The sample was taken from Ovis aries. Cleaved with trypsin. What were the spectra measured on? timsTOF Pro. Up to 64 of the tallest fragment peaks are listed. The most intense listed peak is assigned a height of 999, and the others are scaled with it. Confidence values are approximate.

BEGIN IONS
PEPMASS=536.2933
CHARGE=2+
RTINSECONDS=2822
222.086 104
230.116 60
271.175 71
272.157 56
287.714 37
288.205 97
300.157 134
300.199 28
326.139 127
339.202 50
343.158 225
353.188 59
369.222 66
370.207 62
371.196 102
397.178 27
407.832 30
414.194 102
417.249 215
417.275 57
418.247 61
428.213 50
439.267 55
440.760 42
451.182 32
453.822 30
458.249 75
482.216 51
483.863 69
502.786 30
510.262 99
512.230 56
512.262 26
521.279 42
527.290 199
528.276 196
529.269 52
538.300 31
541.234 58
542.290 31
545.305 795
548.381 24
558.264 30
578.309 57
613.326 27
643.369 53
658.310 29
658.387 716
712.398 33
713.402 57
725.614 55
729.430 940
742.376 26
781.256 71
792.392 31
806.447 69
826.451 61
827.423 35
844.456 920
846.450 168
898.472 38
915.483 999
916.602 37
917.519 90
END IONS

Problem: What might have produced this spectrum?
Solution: (carb)-LADALQELR
Conf.: fairly high, 90%

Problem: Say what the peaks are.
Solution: {"271.175": "y2-17", "288.205": "y2", "300.157": "DAL internal", "343.158": "b3", "414.194": "b4", "417.249": "y3", "428.213": "DALQ internal", "458.249": "y8^2", "527.290": "b5", "528.276": "y4-17", "545.305": "y4", "658.387": "y5", "712.398": "y6-17", "729.430": "y6", "826.451": "y7-18", "827.423": "y7-17", "844.456": "y7", "898.472": "y8-17", "915.483": "y8"}

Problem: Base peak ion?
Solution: Assignment for m/z 915.483: y8, i.e. the last 8 residues (ADALQELR), charge 1+.

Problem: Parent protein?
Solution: Prelamin-A/C (JEQ12_000979, A0A836APU3), residues 241 to 249 (not unique: other genes encoding it, 1).